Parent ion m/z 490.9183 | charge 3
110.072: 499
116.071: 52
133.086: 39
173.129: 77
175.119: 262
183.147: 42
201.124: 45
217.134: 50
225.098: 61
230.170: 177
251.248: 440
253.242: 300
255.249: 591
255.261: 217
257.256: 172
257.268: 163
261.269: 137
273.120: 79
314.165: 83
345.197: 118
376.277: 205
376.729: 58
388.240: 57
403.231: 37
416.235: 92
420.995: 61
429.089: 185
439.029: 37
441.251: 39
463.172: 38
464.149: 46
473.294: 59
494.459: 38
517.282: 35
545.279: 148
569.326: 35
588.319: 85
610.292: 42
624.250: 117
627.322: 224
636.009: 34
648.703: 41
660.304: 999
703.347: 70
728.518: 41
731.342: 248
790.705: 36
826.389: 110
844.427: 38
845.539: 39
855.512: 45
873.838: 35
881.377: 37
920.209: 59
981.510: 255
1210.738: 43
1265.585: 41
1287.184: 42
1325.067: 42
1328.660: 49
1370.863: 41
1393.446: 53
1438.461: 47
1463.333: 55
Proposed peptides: {"(+229.16)-DAEDALHSLDR": "99%"}
Modified residues: a TMT 6/10/11-plex tag on the N-terminus
Molecular formula: C58[13C]4H100N17[15N]O23
Calculated mass: 1469.7313 Da
Precursor mass error: +1.2 ppm
Backbone bonds with an ion: 8 of 10
Precursor neutral mass: 1469.733 Da
Order not fixed by the main ion series: H7-S8, L9-D10
Peaks accounted for: 660.304 b4, 110.072 H immonium, 175.119 y1, 731.342 b5, 627.322 y5, 230.170 whole tag, 545.279 b3, 345.197 b1, 416.235 b2, 314.165 y5++, 273.120 y2-NH3, 703.347 a5, 388.240 a2, 610.292 y5-NH3, 844.427 b6, 403.231 y3, 517.282 a3

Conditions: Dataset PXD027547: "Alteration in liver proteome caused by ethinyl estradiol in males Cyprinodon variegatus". The sample originates from Cyprinodon variegatus. Sample details: run type: fraction series; material: liver; sex: male; TMT mix: 5 ethinyl estradiol 100 ng/L pools and 5 solvent control (DMSO) pools; time: 7 days exposure. Protease: trypsin. Mass spectrometer used: LTQ Orbitrap Elite.